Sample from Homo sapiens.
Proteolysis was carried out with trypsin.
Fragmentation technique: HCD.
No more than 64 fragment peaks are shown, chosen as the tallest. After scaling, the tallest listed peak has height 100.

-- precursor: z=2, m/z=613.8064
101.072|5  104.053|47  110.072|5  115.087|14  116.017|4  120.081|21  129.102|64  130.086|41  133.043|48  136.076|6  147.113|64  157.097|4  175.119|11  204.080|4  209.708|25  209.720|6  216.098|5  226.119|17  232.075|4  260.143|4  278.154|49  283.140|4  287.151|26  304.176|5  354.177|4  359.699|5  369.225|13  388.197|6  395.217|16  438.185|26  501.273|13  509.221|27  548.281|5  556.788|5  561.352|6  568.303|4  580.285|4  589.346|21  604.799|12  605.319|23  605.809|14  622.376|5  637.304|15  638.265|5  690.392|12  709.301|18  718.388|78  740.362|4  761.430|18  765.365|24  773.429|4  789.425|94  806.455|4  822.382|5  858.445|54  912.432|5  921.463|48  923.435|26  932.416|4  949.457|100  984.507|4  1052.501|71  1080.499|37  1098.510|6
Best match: FRTLAEAC[Carbamidomethyl]MK, 99%
Modifications: carbamidomethylation on C8; Chemical formula: C52H87N15O15S2; Theoretical neutral mass: 1225.5947 Da; Mass error: +2.8 ppm; Backbone bonds with an ion: 8 of 9; Precursor neutral mass: 1225.598 Da
Identified fragments:
101.072|5 [?]  104.053|47 [M immonium]  110.072|5 [?]  115.087|14 [?]  116.017|4 [?]  120.081|21 [F immonium]  129.102|64 [y1-H2O]  130.086|41 [y1-NH3]  133.043|48 [C(cam) immonium]  136.076|6 [?]  147.113|64 [y1]  157.097|4 [?]  175.119|11 [?]  204.080|4 [int. AC[Carbamidomethyl]-CO]  209.708|25 [?]  209.720|6 [?]  216.098|5 [?]  226.119|17 [?]  232.075|4 [int. AC[Carbamidomethyl]]  260.143|4 [y2-H2O]  278.154|49 [y2]  283.140|4 [?]  287.151|26 [b2-NH3]  304.176|5 [b2]  354.177|4 [?]  359.699|5 [b6++]  369.225|13 [?]  388.197|6 [b3-NH3]  395.217|16 [b7++]  438.185|26 [y3]  501.273|13 [?]  509.221|27 [y4]  548.281|5 [?]  556.788|5 [?]  561.352|6 [a5]  568.303|4 [?]  580.285|4 [?]  589.346|21 [b5]  604.799|12 [parent-H2O++]  605.319|23 [?]  605.809|14 [?]  622.376|5 [?]  637.304|15 [?]  638.265|5 [y5]  690.392|12 [a6]  709.301|18 [y6]  718.388|78 [b6]  740.362|4 [?]  761.430|18 [a7]  765.365|24 [?]  773.429|4 [?]  789.425|94 [b7]  806.455|4 [?]  822.382|5 [y7]  858.445|54 [?]  912.432|5 [?]  921.463|48 [a8]  923.435|26 [y8]  932.416|4 [?]  949.457|100 [b8]  984.507|4 [?]  1052.501|71 [a9]  1080.499|37 [b9]  1098.510|6 [?]